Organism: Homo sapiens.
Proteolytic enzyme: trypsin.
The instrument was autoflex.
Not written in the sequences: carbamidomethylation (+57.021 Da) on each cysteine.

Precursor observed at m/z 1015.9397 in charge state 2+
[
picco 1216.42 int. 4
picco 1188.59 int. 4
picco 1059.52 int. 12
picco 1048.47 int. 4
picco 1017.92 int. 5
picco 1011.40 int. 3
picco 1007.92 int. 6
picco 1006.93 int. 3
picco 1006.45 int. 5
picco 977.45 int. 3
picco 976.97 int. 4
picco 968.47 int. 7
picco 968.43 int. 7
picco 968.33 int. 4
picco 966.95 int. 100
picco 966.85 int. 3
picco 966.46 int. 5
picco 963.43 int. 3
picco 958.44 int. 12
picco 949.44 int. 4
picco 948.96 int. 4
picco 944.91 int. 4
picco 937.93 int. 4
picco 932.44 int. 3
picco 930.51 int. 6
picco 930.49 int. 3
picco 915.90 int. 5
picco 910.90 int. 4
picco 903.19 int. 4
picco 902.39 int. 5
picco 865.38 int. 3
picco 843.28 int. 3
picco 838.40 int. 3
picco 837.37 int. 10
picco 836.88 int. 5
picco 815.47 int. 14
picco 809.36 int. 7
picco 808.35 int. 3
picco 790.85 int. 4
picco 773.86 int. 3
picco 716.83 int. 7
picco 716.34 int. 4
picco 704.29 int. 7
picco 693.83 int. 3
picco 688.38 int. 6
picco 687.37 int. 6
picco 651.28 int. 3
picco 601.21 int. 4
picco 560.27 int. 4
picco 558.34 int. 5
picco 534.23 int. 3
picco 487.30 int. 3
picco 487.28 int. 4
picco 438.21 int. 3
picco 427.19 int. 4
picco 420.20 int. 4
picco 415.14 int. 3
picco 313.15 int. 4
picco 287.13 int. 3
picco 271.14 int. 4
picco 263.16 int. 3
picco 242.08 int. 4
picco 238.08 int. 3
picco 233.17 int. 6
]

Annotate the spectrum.
a2 = 233.17 | AAQ internal = 271.14 | y4 = 487.30 | y5 = 558.34 | y6 = 687.37 | y12++ = 716.34 | y13++ = 773.86 | y14-H3PO4++ = 808.35 | y7 = 815.47 | y15-H3PO4++ = 836.88 | b7 = 843.28 | y8 = 930.49 | prec-H3PO4++ = 966.95 | prec-H2O++ = 1006.93 | y9 = 1059.52 | y10 = 1188.59 | b10 = 1216.42

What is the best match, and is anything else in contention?
LFGS[Phospho]DNEEEDKEAAQLR
Estimated confidence: almost certain, 99%

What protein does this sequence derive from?
Elongation factor 1-delta (EEF1D, P29692), residues 159 to 175.

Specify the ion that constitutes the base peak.
The ion prec-H3PO4++ accounts for m/z 966.95: the whole peptide after loss of phosphoric acid.

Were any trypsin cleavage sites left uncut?
1; cleavage was missed after K11.

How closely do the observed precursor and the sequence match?
The theoretical m/z is 1015.9388, which gives an error of +0.9 ppm.